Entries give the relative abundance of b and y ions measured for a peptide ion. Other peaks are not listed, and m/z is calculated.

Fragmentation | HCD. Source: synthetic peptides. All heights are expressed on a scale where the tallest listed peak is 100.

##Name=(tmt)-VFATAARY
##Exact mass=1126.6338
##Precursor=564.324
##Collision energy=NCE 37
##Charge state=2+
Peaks
182.0812;17% [y1+],
329.2386;75% [b1+],
338.1823;8% [y2+],
409.2194;9% [y3+],
473.7872;33% [b7++],
476.3070;45% [b2+],
480.2565;13% [y4+],
547.3442;62% [b3+],
581.3042;15% [y5+],
648.3918;90% [b4+],
652.3413;32% [y6+],
719.4290;88% [b5+],
790.4661;50% [b6+],
799.4097;100% [y7+]
//

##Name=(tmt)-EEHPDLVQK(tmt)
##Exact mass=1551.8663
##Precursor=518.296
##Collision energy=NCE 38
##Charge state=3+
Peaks
313.1608;13% [b3++],
359.2128;8% [b1+],
361.6872;2% [b4++],
376.2757;24% [y1+],
419.2007;100% [b5++],
464.7869;3% [y6++],
475.7427;13% [b6++],
488.2554;28% [b2+],
504.3343;40% [y2+],
525.2769;2% [b7++],
603.4027;16% [y3+],
625.3143;25% [b3+],
716.4868;6% [y4+],
831.5137;4% [y5+],
837.3940;2% [b5+],
928.5665;2% [y6+]
//

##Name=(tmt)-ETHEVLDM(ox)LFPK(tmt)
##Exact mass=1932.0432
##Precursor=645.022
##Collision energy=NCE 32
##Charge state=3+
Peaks
237.1679;7% [y2++],
299.1633;4% [b3++],
310.7021;2% [y3++],
363.6846;31% [b4++],
376.2757;12% [y1+],
413.2188;27% [b5++],
460.2605;2% [b2+],
469.7609;8% [b6++],
473.3285;100% [y2+],
527.2744;60% [b7++],
597.3194;6% [b3+],
600.7921;81% [b8++],
620.3969;26% [y3+],
657.3340;18% [b9++],
726.3620;10% [b4+],
730.8683;2% [b10++],
733.4810;8% [y4+],
825.4304;11% [b5+],
880.5164;3% [y5+],
938.5145;5% [b6+],
995.5433;4% [y6+],
1053.5414;5% [b7+],
1108.6274;2% [y7+],
1200.5768;2% [b8+]
//

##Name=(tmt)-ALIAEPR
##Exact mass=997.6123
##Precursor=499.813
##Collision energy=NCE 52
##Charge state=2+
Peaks
175.1190;92% [y1+],
272.1717;100% [y2+],
301.2073;79% [b1+],
414.2914;92% [b2+],
472.2514;3% [y4+],
527.3754;42% [b3+],
585.3355;2% [y5+],
598.4125;11% [b4+],
698.4196;1% [y6+],
727.4551;1% [b5+]
//

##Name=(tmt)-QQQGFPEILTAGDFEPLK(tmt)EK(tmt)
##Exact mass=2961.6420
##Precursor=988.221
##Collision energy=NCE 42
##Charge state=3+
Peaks
120.0811;43% [immonium F],
358.2288;60% [b1+],
376.2757;43% [y1+],
431.7917;5% [y3++],
486.2874;41% [b2+],
488.3338;3% [y4++],
505.3183;23% [y2+],
536.8602;50% [y5++],
601.3815;6% [y6++],
614.3459;40% [b3+],
671.3674;81% [b4+],
674.9156;11% [y7++],
760.9399;2% [y9++],
796.4584;2% [y10++],
818.4358;100% [b5+],
846.9822;2% [y11++],
862.5762;14% [y3+],
903.5243;1% [y12++],
975.6603;4% [y4+],
1044.5311;41% [b7+],
1072.7130;35% [y5+],
1157.6152;10% [b8+],
1201.7556;3% [y6+],
1270.6993;3% [b9+],
1348.8241;3% [y7+],
1463.8510;2% [y8+],
1520.8724;3% [y9+],
1591.9095;2% [y10+],
1692.9573;2% [y11+]
//

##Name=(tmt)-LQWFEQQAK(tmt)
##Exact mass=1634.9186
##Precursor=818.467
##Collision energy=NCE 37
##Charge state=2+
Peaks
343.2543;79% [b1+],
376.2757;52% [y1+],
447.3128;46% [y2+],
471.3128;100% [b2+],
575.3714;31% [y3+],
657.3922;43% [b3+],
703.4300;32% [y4+],
804.4606;31% [b4+],
832.4726;30% [y5+],
933.5032;34% [b5+],
979.5410;33% [y6+],
1061.5618;20% [b6+],
1165.6204;25% [y7+],
1189.6204;17% [b7+],
1260.6575;9% [b8+],
1293.6790;14% [y8+]
//

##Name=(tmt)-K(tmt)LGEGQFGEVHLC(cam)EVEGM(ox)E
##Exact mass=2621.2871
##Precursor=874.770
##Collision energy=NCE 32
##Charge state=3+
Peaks
148.0604;5% [y1+],
294.2177;4% [b1++],
295.0958;11% [y2+],
350.7597;3% [b2++],
352.1173;8% [y3+],
379.2704;3% [b3++],
443.7917;11% [b4++],
472.3025;4% [b5++],
481.1599;3% [y4+],
536.3318;20% [b6++],
580.2283;3% [y5+],
587.4281;5% [b1+],
609.8660;12% [b7++],
638.3767;16% [b8++],
700.5121;2% [b2+],
702.8980;100% [b9++],
752.4322;96% [b10++],
820.9617;52% [b11++],
877.5037;15% [b12++],
886.5762;4% [b4+],
957.5190;6% [b13++],
1022.0403;15% [b14++],
1071.5746;6% [b15++],
1119.4446;1% [y9+],
1136.0958;6% [b16++],
1164.6066;4% [b17++],
1218.7247;2% [b7+],
1404.7887;5% [b9+],
1503.8572;4% [b10+]
//

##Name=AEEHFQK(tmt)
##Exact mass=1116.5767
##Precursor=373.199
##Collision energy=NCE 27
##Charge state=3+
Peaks
326.2050;14% [y3++],
376.2757;100% [y1+],
394.7345;68% [y4++],
459.2558;34% [y5++],
504.3343;49% [y2+],
523.7770;59% [y6++],
651.4027;63% [y3+]
//

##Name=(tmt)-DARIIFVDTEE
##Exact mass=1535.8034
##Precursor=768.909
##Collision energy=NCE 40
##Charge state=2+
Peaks
148.0604;8% [y1+],
277.1030;3% [y2+],
345.1971;19% [b1+],
378.1507;2% [y3+],
399.7554;18% [b5++],
416.2343;3% [b2+],
473.2896;28% [b6++],
522.8238;13% [b7++],
572.3354;7% [b3+],
580.3373;100% [b8++],
592.2460;1% [y5+],
630.8611;8% [b9++],
685.4194;2% [b4+],
695.3824;9% [b10++],
798.5035;5% [b5+],
945.5719;5% [b6+],
1044.6404;2% [b7+],
1159.6672;7% [b8+],
1192.6208;10% [y10+]
//